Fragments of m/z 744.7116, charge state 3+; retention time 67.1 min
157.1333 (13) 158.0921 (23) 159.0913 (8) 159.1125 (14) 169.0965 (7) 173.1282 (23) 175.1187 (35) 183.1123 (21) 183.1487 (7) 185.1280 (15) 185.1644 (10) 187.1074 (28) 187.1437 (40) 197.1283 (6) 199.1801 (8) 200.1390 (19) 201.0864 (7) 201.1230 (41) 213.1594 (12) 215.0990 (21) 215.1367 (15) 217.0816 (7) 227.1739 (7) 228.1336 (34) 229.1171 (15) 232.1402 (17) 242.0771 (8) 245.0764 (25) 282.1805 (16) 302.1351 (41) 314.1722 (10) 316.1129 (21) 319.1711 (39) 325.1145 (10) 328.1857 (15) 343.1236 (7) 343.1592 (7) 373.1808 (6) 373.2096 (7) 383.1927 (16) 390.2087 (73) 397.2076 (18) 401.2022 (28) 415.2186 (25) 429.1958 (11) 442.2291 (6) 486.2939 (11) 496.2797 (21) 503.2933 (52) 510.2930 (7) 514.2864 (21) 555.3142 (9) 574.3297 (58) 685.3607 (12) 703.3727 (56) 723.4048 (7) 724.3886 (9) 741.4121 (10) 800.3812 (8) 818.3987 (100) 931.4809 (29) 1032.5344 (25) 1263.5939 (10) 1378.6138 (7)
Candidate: ISVDVLNLDGC[Propionamide]TIDEALASGR (0.75)
Fragment annotation: internal-AL-CO at 157.13; y1-NH3 at 158.09; internal-SV-CO at 159.11; internal-SV-H2O at 169.10; a2 at 173.13; y1 at 175.12; b2-H2O at 183.11; internal-AL at 185.13; internal-VL-CO at 185.16; internal-SV at 187.11; internal-TI-CO at 187.14; internal-TI-H2O at 197.13; internal-LN-CO at 200.14; internal-EA at 201.09; b2 at 201.12; internal-VL at 213.16; internal-TI at 215.14; internal-DE-CO at 217.08; internal-LN at 228.13; internal-LD at 229.12; y2 at 232.14; internal-DE at 245.08; b3-H2O at 282.18; internal-SVD at 302.14; internal-VDV at 314.17; internal-DEA at 316.11; y3 at 319.17; internal-DVL at 328.19; internal-NLD at 343.16; y4-NH3 at 373.18; y4 at 390.21; b4-H2O at 397.21; internal-SVDV at 401.20; b4 at 415.22; internal-IDEA at 429.20; internal-DVLN at 442.23; a5 at 486.29; b5-H2O at 496.28; y5 at 503.29; b5 at 514.29; y6 at 574.33; y7-H2O at 685.36; y7 at 703.37; b7-H2O at 723.40; b7-NH3 at 724.39; b7 at 741.41; y8-H2O at 800.38; y8 at 818.40; y9 at 931.48; y10 at 1032.53; y12 at 1263.59; y13 at 1378.61

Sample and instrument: The sample was digested using trypsin. For these spectra the fragmentation method was HCD.